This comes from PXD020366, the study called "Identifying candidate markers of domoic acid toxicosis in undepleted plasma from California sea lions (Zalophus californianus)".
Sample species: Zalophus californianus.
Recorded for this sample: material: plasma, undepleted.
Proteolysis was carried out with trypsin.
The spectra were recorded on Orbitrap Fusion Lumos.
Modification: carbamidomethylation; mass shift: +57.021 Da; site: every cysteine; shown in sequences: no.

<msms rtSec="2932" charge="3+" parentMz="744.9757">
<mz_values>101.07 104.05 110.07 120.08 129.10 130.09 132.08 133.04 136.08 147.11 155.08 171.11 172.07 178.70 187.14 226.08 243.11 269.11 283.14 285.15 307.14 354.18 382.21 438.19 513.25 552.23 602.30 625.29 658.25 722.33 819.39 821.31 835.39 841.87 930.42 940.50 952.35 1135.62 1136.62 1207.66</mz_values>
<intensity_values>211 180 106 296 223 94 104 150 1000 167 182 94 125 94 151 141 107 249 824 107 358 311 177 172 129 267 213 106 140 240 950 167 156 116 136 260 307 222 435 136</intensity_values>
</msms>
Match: MHSM[Oxidation]NGFMYGNQPGLNMCK [tentative, 60%] / MHSMNGFM[Oxidation]YGNQPGLNMCK [tentative, 40%]
These differ only in where the modification sits.
From protein: Ceruloplasmin (LOC113918504, A0A6J2CL08) | Position in protein: 620-638
Fragment ions (best match):
imm. Y 136.08
y(7) 819.39
int(QPG) 283.14
y(2) 307.14
b(8) 952.35
imm. F 120.08
y(4) 552.23
b(2) 269.11
y(6) 722.33
y(1)-H2O 129.10
imm. Q 101.07
int(PG) 155.08
imm. M 104.05
int(PGLN) 382.21
y(3) 438.19
y(1) 147.11
b(7) 821.31
imm. C(cam) 133.04
y(8)-NH3 930.42
int(PGLNM) 513.25
int(NG) 172.07
int(NQ) 243.11
imm. H 110.07
y(1)-NH3 130.09
int(GL) 171.11